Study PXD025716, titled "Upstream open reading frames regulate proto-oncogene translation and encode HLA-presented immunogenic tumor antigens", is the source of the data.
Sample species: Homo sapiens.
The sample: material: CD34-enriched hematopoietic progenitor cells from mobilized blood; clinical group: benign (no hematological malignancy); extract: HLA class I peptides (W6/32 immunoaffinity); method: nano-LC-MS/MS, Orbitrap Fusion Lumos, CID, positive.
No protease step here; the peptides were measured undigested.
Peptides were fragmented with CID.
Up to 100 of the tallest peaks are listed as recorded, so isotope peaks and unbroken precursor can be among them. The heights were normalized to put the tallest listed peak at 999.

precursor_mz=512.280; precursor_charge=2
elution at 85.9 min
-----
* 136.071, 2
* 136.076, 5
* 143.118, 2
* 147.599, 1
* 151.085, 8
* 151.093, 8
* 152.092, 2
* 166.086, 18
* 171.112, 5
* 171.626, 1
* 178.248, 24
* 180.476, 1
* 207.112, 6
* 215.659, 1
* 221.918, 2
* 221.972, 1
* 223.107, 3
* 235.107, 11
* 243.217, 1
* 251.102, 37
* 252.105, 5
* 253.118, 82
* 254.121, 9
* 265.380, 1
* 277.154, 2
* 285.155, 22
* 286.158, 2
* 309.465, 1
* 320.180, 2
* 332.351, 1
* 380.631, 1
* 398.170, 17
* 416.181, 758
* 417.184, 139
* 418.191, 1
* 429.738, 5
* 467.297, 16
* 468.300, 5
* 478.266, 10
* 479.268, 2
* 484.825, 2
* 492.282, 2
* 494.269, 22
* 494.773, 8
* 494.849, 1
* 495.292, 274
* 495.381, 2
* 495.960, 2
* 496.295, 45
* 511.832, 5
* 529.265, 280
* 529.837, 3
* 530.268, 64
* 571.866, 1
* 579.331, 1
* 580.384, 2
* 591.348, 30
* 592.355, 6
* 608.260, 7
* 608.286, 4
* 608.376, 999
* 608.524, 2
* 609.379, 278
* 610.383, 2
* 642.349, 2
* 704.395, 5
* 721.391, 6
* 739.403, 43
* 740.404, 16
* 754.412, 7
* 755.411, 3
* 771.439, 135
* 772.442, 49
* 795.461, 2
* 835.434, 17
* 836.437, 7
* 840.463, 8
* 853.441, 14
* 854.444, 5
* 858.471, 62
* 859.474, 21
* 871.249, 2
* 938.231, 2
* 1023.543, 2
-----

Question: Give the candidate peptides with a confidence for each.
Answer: AVNPIIYSF, very strong, 99%

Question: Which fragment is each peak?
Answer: 608.376 b6, 416.181 y3, 529.265 y4, 609.379 b6 13C, 495.292 b5, 417.184 y3 13C, 771.439 b7, 253.118 y2, 530.268 y4 13C, 858.471 b8, 772.442 b7 13C, 496.295 b5 13C, 739.403 y6, 251.102 internal YS, 591.348 b6-NH3, 285.155 b3, 859.474 b8 13C, 166.086 y1, 398.170 y3-H2O, 835.434 y7-H2O, 740.404 y6 13C, 467.297 a5, 853.441 y7, 235.107 y2-H2O, 478.266 b5-NH3, 254.121 y2 13C, 840.463 b8-H2O, 754.412 b7-NH3, 836.437 y7-H2O 13C, 592.355 b6-NH3 13C, 721.391 y6-H2O, 171.112 b2, 854.444 y7 13C, 252.105 internal YS 13C, 468.300 a5 13C, 136.076 immonium Y, 223.107 internal YS-CO, 755.411 b7-NH3 13C, 479.268 b5-NH3 13C, 277.154 internal IY, 1023.543 parent, 580.384 a6, 642.349 y5, 286.158 b3 13C, 610.383 b6 13C2, 143.118 a2, 418.191 y3 13C2

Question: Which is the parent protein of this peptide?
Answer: Sphingosine 1-phosphate receptor 4 (S1PR4, O95977), residues 301 to 309.